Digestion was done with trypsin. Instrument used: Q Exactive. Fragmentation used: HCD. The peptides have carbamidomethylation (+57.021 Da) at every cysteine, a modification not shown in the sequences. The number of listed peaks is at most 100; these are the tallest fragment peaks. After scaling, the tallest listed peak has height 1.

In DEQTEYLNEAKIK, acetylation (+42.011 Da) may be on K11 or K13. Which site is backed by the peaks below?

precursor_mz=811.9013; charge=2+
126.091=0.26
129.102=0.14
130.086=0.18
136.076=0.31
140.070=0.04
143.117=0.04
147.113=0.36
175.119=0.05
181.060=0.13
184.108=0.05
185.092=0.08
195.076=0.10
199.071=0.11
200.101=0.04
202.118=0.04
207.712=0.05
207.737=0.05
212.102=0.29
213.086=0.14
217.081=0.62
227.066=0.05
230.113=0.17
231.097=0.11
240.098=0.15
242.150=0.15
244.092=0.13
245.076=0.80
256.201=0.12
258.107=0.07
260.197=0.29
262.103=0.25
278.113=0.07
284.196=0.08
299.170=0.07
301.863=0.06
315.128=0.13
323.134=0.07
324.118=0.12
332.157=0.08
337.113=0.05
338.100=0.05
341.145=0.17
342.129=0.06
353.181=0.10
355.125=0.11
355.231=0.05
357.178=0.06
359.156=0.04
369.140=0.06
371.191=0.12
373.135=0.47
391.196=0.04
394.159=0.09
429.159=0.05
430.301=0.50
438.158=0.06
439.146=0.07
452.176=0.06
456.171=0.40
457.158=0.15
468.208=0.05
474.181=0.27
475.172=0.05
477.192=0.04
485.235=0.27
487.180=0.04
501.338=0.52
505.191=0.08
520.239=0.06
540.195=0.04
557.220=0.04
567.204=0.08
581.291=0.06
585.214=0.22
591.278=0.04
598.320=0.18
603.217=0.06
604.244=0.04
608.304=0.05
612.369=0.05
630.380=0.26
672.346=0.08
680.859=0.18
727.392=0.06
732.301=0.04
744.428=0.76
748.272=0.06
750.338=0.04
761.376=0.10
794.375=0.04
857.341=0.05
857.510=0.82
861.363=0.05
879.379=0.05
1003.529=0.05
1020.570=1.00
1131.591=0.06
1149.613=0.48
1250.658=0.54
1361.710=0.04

The assignment to K11 agrees with y(1) at 147.113 and y(2) at 260.197, while the assignment to K13 does not. Modified at K11: DEQTEYLNEAK(ac)IK.

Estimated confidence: 90%
Marked peaks:
147.113: y(1)
260.197: y(2)
430.301: y(3)
501.338: y(4)
630.380: y(5)
744.428: y(6)
857.510: y(7)
1020.570: y(8)
1149.613: y(9)
1250.658: y(10)
245.076: b(2)
373.135: b(3)
474.181: b(4)
879.379: b(7)
129.102: y(1)-H2O
130.086: y(1)-NH3
612.369: y(5)-H2O
727.392: y(6)-NH3
1131.591: y(9)-H2O
680.859: y(11)-H2O(2+)
227.066: b(2)-H2O
355.125: b(3)-H2O
456.171: b(4)-H2O
457.158: b(4)-NH3
585.214: b(5)-H2O
748.272: b(6)-H2O
861.363: b(7)-H2O
217.081: a(2)
202.118: internal-QT-CO
212.102: internal-QT-H2O
213.086: internal-TE-H2O
230.113: internal-QT
231.097: internal-TE
240.098: internal-EQ-H2O
242.150: internal-AK(ac)
244.092: internal-NE
256.201: internal-K(ac)I-CO
258.107: internal-EQ
284.196: internal-K(ac)I
315.128: internal-NEA
341.145: internal-EQT-H2O
353.181: internal-EAK(ac)-H2O
355.231: internal-AK(ac)I
357.178: internal-LNE
359.156: internal-EQT
371.191: internal-EAK(ac)
391.196: internal-YLN
394.159: internal-TEY
485.235: internal-NEAK(ac)
520.239: internal-EYLN
126.091: imm. K(ac)-NH3
136.076: imm. Y
143.117: imm. K(ac)